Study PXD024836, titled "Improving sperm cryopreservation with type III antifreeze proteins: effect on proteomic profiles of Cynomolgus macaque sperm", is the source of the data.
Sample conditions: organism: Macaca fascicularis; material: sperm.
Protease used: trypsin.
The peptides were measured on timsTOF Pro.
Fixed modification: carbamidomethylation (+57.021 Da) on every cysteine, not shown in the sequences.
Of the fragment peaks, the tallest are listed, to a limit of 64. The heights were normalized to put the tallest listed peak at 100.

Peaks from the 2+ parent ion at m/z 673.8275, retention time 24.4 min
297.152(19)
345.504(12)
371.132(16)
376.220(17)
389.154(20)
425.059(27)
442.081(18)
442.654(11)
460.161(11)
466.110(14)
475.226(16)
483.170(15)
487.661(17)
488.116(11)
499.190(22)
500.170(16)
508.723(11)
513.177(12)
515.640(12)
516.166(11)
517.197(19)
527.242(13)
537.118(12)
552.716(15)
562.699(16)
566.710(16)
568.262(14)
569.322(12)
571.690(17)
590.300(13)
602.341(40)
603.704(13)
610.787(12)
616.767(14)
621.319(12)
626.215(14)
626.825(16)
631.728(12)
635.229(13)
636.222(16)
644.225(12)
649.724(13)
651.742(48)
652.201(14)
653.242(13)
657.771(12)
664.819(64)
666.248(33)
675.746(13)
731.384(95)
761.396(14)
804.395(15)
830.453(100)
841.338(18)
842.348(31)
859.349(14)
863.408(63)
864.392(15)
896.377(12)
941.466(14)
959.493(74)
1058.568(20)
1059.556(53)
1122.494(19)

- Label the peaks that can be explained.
  602.341	y5
731.384	y6 +E
830.453	y7 +V
959.493	y8 +E
1058.568	y9 +V
517.197	b4
859.349	b7 +VEN
371.132	b3-NH3
499.190	b4-H2O
500.170	b4-NH3
841.338	b7-H2O
664.819	precursor-H2O^2+

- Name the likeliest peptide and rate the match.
  * QCVEVENIVEK [high, 99%]

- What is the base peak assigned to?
  You are looking at y7 at m/z 830.453, which corresponds to the last 7 residues (VENIVEK), charge 1+.

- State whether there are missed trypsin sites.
  No missed sites.

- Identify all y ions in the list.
  y5, y6, y7, y8 and y9.

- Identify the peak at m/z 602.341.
  The peak at m/z 602.341 is the ion y5, which here means the last 5 residues (NIVEK), charge 1+.